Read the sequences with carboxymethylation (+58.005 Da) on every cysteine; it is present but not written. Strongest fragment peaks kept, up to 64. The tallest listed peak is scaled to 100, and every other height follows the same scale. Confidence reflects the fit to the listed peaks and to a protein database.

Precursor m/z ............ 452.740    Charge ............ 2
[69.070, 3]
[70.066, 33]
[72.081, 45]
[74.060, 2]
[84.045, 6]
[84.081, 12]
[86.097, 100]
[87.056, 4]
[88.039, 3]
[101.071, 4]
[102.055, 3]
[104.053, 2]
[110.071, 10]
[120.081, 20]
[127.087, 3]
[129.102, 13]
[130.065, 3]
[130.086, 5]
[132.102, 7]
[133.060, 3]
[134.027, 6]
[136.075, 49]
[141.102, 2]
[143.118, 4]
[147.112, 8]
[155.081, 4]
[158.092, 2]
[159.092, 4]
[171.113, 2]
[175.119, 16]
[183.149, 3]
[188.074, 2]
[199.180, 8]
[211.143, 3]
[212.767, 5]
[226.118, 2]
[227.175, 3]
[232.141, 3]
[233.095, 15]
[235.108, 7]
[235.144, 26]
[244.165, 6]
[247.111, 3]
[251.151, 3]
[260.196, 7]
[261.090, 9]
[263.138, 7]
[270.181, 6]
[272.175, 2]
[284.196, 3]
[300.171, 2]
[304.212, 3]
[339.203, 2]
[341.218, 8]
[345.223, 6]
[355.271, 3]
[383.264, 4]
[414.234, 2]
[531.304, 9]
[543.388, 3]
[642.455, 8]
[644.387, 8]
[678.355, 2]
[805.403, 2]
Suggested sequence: VCLWIGR
Estimated confidence: likely
Runners-up: VCLWLGR (long shot)
Leucine and isoleucine cannot be told apart here.
Fragment matches (best match):
immonium V: 72.08
immonium L/I: 86.10
y1-NH3: 158.09
immonium W: 159.09
y1: 175.12
y2: 232.14
a2: 233.10
b2: 261.09
y3: 345.22
y4: 531.30
y5: 644.39
y6: 805.40

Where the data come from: Species listed for the study: Callithrix jacchus and Mus musculus. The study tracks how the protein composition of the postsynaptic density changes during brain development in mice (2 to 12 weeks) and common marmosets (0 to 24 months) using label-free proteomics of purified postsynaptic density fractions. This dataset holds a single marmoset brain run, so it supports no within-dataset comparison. The proteins were cleaved with trypsin. The measurements used Q Exactive HF-X as the mass spectrometer and HCD for fragmentation.